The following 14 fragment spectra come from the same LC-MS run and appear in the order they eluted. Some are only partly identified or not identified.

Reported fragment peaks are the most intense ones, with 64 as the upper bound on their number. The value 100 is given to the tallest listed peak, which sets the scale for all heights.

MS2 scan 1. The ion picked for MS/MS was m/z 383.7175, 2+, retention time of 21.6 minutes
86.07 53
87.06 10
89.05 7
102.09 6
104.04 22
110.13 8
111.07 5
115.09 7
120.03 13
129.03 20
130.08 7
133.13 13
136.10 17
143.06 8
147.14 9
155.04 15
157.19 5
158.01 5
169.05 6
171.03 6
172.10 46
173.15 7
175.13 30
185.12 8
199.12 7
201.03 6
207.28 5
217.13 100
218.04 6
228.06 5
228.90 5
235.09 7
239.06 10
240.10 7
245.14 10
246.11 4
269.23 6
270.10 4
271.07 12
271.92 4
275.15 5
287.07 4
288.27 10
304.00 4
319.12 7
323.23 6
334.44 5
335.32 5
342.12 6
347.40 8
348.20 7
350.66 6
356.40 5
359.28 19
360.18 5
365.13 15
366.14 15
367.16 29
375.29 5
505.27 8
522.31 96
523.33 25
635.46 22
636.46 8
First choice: no confident match

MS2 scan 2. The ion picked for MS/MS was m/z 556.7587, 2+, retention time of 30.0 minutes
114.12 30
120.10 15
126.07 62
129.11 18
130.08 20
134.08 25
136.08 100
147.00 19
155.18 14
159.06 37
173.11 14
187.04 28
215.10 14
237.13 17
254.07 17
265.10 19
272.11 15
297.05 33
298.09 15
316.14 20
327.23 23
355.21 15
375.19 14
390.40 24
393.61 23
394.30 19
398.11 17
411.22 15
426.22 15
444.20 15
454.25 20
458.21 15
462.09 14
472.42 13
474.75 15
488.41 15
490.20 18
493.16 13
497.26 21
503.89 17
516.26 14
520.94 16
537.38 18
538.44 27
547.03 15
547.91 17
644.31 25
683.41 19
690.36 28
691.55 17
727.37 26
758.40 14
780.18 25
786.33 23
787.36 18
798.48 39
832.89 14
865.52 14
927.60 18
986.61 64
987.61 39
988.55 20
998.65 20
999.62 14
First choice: no confident match

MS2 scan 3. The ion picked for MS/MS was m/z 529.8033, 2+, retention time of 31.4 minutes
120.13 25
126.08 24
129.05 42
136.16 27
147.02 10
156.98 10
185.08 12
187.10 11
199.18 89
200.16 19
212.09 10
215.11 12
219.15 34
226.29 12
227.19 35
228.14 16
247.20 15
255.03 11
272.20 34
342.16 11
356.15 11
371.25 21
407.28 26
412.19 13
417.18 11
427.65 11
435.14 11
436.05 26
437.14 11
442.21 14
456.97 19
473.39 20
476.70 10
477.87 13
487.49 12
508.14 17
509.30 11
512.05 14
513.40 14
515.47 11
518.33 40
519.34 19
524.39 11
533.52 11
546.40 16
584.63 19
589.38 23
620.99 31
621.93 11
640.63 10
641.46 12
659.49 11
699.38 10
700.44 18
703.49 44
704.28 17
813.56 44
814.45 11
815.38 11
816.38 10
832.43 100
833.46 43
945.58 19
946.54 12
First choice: ILENAFVPR [confident]
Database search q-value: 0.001
Labelled peaks:
m/z 832.43: y7
m/z 199.18: a2
m/z 703.49: y6
m/z 833.46: y7 isotope
m/z 518.33: y4
m/z 227.19: b2
m/z 272.20: y2
m/z 120.13: F immonium
m/z 589.38: y5
m/z 371.25: y3
m/z 473.39: y8^2
m/z 945.58: y8
m/z 946.54: y8 isotope
m/z 356.15: b3

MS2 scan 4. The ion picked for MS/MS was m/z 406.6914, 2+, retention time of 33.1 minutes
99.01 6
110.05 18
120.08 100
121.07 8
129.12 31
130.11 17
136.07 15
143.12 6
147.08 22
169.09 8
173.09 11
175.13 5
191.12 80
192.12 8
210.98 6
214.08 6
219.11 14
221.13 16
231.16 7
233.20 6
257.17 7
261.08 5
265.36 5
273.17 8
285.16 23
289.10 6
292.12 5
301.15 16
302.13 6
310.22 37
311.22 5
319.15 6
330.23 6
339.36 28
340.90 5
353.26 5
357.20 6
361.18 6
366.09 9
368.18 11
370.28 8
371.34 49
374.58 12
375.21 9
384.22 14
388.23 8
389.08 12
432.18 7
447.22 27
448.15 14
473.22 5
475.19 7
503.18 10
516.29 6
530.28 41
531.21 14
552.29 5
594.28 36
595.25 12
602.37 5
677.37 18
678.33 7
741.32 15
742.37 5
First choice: unassigned

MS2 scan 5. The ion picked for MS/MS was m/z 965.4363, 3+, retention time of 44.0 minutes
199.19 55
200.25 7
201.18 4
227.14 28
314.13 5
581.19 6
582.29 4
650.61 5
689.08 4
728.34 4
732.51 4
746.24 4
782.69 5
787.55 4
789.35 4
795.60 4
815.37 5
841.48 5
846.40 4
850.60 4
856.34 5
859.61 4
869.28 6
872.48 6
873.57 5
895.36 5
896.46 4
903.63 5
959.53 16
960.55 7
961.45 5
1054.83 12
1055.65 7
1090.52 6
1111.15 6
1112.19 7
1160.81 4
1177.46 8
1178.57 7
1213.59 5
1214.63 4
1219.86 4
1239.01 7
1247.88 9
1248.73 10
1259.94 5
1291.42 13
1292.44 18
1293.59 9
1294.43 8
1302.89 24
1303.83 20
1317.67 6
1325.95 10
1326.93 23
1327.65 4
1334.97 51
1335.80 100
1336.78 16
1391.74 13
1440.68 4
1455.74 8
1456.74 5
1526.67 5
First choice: IISSGSEIGNHSWAYDSMSGM(+15.99)SYSAIK [confident]
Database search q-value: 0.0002
Labelled peaks:
m/z 199.19: a2
m/z 1334.97: y25^2
m/z 227.14: b2
m/z 1292.44: y12
m/z 1291.42: y24^2
m/z 1054.83: y19^2
m/z 1325.95: y25-18^2 or y25-17^2
m/z 1247.88: y23^2
m/z 1293.59: y12 isotope
m/z 1177.46: y11
m/z 1455.74: y13
m/z 1178.57: y11 isotope
m/z 872.48: y8
m/z 581.19: y5
m/z 1090.52: y10
m/z 1111.15: y20^2
m/z 1456.74: y13 isotope
m/z 1526.67: y14
m/z 815.37: y7
m/z 859.61: b16^2
m/z 787.55: b8
m/z 728.34: y13^2

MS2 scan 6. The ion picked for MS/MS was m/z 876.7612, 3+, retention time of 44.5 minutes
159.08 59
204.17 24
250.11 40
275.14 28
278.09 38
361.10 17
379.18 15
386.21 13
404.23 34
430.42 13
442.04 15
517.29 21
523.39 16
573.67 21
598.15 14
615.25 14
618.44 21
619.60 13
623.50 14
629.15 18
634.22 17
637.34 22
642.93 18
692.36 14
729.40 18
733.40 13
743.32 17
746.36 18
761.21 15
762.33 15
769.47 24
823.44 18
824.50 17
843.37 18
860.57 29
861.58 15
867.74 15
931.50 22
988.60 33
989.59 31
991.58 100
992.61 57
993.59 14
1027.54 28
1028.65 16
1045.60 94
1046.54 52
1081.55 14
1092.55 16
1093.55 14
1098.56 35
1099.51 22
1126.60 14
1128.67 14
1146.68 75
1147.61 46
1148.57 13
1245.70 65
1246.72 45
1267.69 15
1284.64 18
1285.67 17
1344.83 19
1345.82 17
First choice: NYTYNLSNQWVVTGGANQTIEAGK [confident]
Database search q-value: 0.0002
Labelled peaks:
m/z 1045.60: y11
m/z 1146.68: y12
m/z 1245.70: y13
m/z 159.08: W immonium
m/z 1046.54: y11 isotope
m/z 1147.61: y12 isotope
m/z 1246.72: y13 isotope
m/z 250.11: a2
m/z 278.09: b2
m/z 1098.56: b9
m/z 404.23: y4
m/z 988.60: y10
m/z 860.57: y8
m/z 275.14: y3
m/z 1027.54: y11-18
m/z 204.17: y2
m/z 769.47: b6
m/z 1099.51: b9 isotope
m/z 931.50: y9
m/z 517.29: y5
m/z 618.44: y6
m/z 1344.83: y14
m/z 746.36: y7
m/z 729.40: y7-17
m/z 1284.64: b10
m/z 1345.82: y14 isotope
m/z 1285.67: b10 isotope
m/z 523.39: y11^2
m/z 1028.65: y11-18 isotope
m/z 861.58: y8 isotope
m/z 1267.69: b10-17
m/z 379.18: b3
m/z 1081.55: b9-17
m/z 623.50: y13^2
m/z 1128.67: y12-18

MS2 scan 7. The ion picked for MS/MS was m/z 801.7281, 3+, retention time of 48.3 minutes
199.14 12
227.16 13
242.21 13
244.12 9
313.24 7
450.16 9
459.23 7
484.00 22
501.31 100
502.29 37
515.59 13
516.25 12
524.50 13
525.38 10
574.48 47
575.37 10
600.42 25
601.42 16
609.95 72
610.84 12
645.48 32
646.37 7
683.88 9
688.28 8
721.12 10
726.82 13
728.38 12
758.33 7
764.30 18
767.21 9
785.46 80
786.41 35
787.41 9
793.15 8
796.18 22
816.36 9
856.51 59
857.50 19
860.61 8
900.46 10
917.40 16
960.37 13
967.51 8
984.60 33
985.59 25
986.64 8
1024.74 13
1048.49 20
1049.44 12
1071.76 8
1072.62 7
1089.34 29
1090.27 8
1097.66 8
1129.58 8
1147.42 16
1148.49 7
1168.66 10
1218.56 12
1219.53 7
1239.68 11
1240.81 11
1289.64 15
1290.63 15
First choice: no confident match

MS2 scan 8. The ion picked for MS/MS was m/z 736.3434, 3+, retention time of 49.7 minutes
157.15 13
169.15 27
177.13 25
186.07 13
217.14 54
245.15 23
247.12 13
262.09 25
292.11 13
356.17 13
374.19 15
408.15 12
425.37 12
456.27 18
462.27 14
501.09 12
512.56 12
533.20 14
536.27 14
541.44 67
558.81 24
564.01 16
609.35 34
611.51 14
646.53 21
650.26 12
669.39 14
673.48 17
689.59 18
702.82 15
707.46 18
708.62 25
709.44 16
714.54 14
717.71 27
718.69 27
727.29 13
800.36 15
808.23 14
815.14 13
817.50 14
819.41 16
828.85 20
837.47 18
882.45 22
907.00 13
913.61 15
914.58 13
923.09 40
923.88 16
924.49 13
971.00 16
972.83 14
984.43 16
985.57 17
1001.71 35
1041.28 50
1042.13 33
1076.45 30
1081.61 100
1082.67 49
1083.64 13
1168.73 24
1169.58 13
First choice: IMYQNM(+15.99)NQSPFEVFVESK [confident]
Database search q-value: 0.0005
Labelled peaks:
m/z 1081.61: y9
m/z 541.44: y9^2
m/z 217.14: a2
m/z 1082.67: y9 isotope
m/z 923.09: b15^2
m/z 609.35: y5
m/z 1168.73: y10
m/z 245.15: b2
m/z 837.47: y7
m/z 564.01: b9^2
m/z 984.43: y8
m/z 462.27: y4
m/z 536.27: b4
m/z 1169.58: y10 isotope
m/z 650.26: b5
m/z 408.15: b3

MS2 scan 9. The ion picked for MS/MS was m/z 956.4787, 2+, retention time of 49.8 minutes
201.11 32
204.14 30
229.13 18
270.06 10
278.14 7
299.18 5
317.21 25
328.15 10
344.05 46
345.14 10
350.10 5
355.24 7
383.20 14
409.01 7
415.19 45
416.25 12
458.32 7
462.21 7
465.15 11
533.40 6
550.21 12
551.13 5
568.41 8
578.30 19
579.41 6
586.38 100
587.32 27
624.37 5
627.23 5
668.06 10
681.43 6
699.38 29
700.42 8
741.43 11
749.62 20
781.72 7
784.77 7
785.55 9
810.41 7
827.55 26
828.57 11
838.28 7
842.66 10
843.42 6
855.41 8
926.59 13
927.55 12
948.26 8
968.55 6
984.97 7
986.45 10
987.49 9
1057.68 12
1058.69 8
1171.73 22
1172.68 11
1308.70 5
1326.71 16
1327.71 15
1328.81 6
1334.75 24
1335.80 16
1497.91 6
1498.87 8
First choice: DIDAYYNMVKLPGDIGK [confident]
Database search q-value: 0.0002
Labelled peaks:
m/z 586.38: y6
m/z 344.05: b3
m/z 415.19: b4
m/z 201.11: a2
m/z 204.14: y2
m/z 699.38: y7
m/z 587.32: y6 isotope
m/z 827.55: y8
m/z 317.21: y3
m/z 1334.75: y12
m/z 1171.73: y11
m/z 749.62: y13^2
m/z 578.30: b5
m/z 229.13: b2
m/z 1335.80: y12 isotope
m/z 1326.71: b11
m/z 1327.71: b11 isotope
m/z 926.59: y9
m/z 416.25: b4 isotope
m/z 550.21: a5
m/z 1057.68: y10
m/z 741.43: b6
m/z 828.57: y8 isotope
m/z 1172.68: y11 isotope
m/z 842.66: y15^2
m/z 668.06: y12^2
m/z 986.45: b8
m/z 700.42: y7 isotope
m/z 568.41: y6-18
m/z 855.41: b7
m/z 1058.69: y10 isotope
m/z 810.41: y8-17
m/z 838.28: b7-17
m/z 968.55: b8-18
m/z 1497.91: y13
m/z 579.41: b5 isotope
m/z 681.43: y7-18
m/z 1308.70: b11-18
m/z 299.18: y3-18

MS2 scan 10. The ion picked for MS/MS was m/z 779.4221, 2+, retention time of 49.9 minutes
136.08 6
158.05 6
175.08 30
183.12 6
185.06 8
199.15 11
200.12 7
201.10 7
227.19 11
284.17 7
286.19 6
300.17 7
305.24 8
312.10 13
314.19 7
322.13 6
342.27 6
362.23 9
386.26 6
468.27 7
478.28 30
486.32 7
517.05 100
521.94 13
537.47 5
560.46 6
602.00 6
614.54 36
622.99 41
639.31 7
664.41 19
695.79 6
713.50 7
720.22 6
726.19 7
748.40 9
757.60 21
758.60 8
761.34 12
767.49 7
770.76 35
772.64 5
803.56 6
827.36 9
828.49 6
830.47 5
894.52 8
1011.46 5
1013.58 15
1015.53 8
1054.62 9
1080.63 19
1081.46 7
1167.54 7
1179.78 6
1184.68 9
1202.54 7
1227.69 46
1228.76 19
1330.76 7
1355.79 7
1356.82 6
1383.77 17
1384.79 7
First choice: not identified

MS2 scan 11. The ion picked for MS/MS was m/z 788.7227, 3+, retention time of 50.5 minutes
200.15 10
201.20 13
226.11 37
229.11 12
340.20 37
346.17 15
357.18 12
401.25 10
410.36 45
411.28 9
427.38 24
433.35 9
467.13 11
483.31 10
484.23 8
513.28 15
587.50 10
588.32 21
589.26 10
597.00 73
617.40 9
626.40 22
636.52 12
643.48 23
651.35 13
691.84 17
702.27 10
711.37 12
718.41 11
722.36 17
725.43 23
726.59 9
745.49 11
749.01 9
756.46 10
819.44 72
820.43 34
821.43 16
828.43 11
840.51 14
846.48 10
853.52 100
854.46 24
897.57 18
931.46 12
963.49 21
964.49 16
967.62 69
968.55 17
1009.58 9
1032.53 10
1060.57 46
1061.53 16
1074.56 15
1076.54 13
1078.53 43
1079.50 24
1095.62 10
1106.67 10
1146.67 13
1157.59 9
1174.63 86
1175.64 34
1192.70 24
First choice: ISYPAWQIDLVDGSPASMANTK [confident]
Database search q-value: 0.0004
Labelled peaks:
m/z 819.44: y8
m/z 410.36: y8^2
m/z 1078.53: y11
m/z 820.43: y8 isotope
m/z 1079.50: y11 isotope
m/z 963.49: y10
m/z 722.36: y7
m/z 964.49: y10 isotope
m/z 346.17: b3-18
m/z 1074.56: b9
m/z 651.35: y6
m/z 201.20: b2
m/z 718.41: b6
m/z 828.43: b7-18
m/z 846.48: b7
m/z 433.35: y4

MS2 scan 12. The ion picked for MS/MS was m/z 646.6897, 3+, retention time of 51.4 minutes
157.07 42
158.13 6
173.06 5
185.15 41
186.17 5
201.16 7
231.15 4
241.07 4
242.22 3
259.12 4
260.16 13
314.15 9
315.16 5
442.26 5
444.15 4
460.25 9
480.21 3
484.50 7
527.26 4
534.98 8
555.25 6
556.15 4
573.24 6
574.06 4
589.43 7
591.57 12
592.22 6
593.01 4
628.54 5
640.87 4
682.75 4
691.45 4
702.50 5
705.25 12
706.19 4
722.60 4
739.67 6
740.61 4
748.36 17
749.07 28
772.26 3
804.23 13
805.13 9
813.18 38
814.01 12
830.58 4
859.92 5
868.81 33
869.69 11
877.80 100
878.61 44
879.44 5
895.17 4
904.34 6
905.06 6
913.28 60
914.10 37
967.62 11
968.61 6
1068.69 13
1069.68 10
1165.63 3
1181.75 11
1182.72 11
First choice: LAEESNILTHQIESILK [confident]
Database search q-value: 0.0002
Labelled peaks:
m/z 877.80: y15^2
m/z 913.28: y16^2
m/z 157.07: a2
m/z 185.15: b2
m/z 813.18: y14^2
m/z 748.36: y13^2
m/z 1068.69: y9
m/z 260.16: y2
m/z 591.57: y10^2
m/z 705.25: y12^2
m/z 967.62: y8
m/z 1181.75: y10
m/z 1069.68: y9 isotope
m/z 460.25: y4
m/z 314.15: b3
m/z 534.98: y9^2
m/z 484.50: y8^2
m/z 589.43: y5
m/z 968.61: y8 isotope
m/z 442.26: y4-18
m/z 702.50: y6
m/z 830.58: y7

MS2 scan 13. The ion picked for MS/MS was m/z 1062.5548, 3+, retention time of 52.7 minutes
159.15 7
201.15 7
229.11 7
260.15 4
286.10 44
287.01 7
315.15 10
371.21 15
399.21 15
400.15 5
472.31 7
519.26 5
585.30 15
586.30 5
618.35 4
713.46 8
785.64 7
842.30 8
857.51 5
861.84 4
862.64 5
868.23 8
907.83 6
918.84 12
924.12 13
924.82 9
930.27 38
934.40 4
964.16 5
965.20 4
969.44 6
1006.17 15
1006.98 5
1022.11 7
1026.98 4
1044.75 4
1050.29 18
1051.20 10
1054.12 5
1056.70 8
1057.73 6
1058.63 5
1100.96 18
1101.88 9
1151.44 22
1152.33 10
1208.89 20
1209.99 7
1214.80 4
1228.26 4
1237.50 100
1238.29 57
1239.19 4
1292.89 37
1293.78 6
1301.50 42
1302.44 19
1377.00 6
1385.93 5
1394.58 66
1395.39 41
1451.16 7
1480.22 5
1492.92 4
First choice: DLGIWQGDTTGDLMLGEDLTRAQGAVLVLK [confident]
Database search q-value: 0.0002
Labelled peaks:
m/z 1237.50: y24^2
m/z 1394.58: y26^2
m/z 286.10: b3
m/z 1301.50: y25^2
m/z 930.27: y26^3
m/z 1151.44: y22^2
m/z 1208.89: y23^2
m/z 1100.96: y21^2
m/z 1050.29: y20^2
m/z 399.21: b4
m/z 585.30: b5
m/z 371.21: a4
m/z 713.46: b6
m/z 842.30: y16^2
m/z 868.23: b8-17 or y25^3
m/z 1056.70: precursor-18^3
m/z 472.31: y4
m/z 229.11: b2
m/z 159.15: W immonium
m/z 201.15: a2
m/z 785.64: y15^2
m/z 907.83: y17^2
m/z 969.44: b9-17
m/z 400.15: b4 isotope
m/z 586.30: b5 isotope
m/z 964.16: y18^2
m/z 1228.26: y24-18^2
m/z 260.15: y2

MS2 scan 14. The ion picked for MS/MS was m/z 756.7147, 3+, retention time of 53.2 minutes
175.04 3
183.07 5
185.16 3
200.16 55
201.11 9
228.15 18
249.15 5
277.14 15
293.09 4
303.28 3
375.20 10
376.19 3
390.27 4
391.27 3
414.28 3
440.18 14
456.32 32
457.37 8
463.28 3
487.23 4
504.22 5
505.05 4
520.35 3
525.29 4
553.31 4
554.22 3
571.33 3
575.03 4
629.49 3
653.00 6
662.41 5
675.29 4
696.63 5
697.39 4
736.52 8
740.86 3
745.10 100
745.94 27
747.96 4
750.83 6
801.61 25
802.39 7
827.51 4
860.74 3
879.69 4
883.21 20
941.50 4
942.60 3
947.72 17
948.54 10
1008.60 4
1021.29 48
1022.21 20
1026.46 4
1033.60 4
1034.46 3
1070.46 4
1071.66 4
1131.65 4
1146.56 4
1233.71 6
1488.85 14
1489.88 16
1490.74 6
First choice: NIFEYLPSAYENGAKDPIAR [confident]
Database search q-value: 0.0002
Labelled peaks:
m/z 745.10: y14^2
m/z 200.16: a2
m/z 1021.29: y18^2
m/z 456.32: y4
m/z 801.61: y15^2
m/z 883.21: y16^2
m/z 228.15: b2
m/z 947.72: y17^2
m/z 1489.88: y14 isotope
m/z 1488.85: y14
m/z 375.20: b3
m/z 457.37: y4 isotope
m/z 653.00: y12^2
m/z 1233.71: y11
m/z 504.22: b4
m/z 487.23: b4-17
m/z 941.50: y9
m/z 827.51: y8
m/z 553.31: y5-18
m/z 1070.46: y10
m/z 740.86: b13-18^2
m/z 175.04: y1
m/z 376.19: b3 isotope
m/z 571.33: y5
m/z 414.28: y8^2

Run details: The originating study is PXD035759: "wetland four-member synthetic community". Cell pellets lysed in SDS/DTT buffer at 60 °C, TCA/acetone precipitation, filter-aided sample preparation with Trypsin/LysC digestion; 2D-LC-MS/MS, label-free, on an Orbitrap instrument. Recorded for this sample: organism: Ruminiclostridium cellulolyticum + Desulfovibrio vulgaris + Methanospirillum hungatei + Methanosaeta concilii; strain: H10 + Hildenborough + JF-1 + GP6; material: cells (quad-culture cell pellet); medium: modified VM medium with 10 g/L cellulose. Protease: trypsin. MS/MS on LTQ Orbitrap Elite, fragmentation by HCD. Fragment masses are of low resolution, good to about 0.5 m/z.